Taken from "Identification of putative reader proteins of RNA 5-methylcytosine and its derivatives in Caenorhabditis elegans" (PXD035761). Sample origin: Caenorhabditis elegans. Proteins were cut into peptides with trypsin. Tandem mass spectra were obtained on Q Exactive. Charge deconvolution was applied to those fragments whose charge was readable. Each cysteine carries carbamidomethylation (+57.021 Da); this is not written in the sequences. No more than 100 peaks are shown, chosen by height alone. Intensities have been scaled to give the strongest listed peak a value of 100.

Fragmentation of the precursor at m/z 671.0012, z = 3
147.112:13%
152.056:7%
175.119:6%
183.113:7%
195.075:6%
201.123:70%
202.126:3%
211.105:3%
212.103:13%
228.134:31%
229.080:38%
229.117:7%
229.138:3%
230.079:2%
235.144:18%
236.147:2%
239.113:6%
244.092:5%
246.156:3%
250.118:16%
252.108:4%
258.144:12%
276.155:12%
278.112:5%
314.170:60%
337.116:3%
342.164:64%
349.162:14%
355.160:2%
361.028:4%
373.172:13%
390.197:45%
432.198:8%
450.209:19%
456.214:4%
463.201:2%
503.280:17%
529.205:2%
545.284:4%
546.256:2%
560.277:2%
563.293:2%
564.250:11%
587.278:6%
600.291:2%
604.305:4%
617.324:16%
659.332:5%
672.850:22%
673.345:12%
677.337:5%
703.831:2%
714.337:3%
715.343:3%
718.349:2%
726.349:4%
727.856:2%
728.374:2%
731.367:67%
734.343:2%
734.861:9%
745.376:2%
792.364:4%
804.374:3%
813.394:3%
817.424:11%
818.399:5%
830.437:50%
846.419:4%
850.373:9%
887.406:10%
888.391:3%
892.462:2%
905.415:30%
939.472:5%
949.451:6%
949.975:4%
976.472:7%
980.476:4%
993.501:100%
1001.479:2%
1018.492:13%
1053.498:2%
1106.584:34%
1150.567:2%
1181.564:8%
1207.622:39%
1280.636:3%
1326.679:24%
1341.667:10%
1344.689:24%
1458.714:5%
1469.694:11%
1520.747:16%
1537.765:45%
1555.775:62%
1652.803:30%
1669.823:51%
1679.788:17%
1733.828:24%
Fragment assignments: y1 = 147.112, internal DI-CO = 201.123, internal DI-CO M+1 = 202.126, internal NP = 212.103, internal IN = 228.134, b2 = 229.080, internal DI = 229.117, internal IN M+1 = 229.138, internal HT = 239.113, internal NE = 244.092, internal NH = 252.108, y2-H2O = 258.144, y2 = 276.155, a3 = 314.170, b3 = 342.164, internal PNH = 349.162, y3-NH3 = 373.172, y3 = 390.197, internal PNHT = 450.209, b4 = 456.214, internal NPNH = 463.201, y4 = 503.280, y9-NH3^2 = 545.284, internal PNHTI = 563.293, y5-NH3 = 600.291, y5 = 617.324, y11^2 = 672.850, y6-NH3 = 714.337, y6 = 731.367, b7 = 804.374, y7-NH3 = 813.394, y7 = 830.437, b8-H2O = 887.406, b8-NH3 = 888.391, b8 = 905.415, y8-NH3 = 976.472, y8 = 993.501, b9-NH3 = 1001.479, b9 = 1018.492, y9 = 1106.584, b10 = 1181.564, y10 = 1207.622, b11 = 1280.636, y11-H2O = 1326.679, y11 = 1344.689, y12 = 1458.714, y13-H2O = 1537.765, y13 = 1555.775, y14-NH3 = 1652.803, y14 = 1669.823
Rank 1: (+42.01)-ADINPNHTIYVNNLNEK (confidence 0.99)
Modified residues: acetylation on the N-terminus; Molecular formula: C87H135N25O30; Mass error: +0.5 ppm; Intensity explained: 78%; Source protein: RRM domain-containing protein (rnp-3, Q21323); Residues: 2-18; Protein's organism: Caenorhabditis elegans; Neutral mass: 2009.982 Da; Order not fixed by the main ion series: A1-D2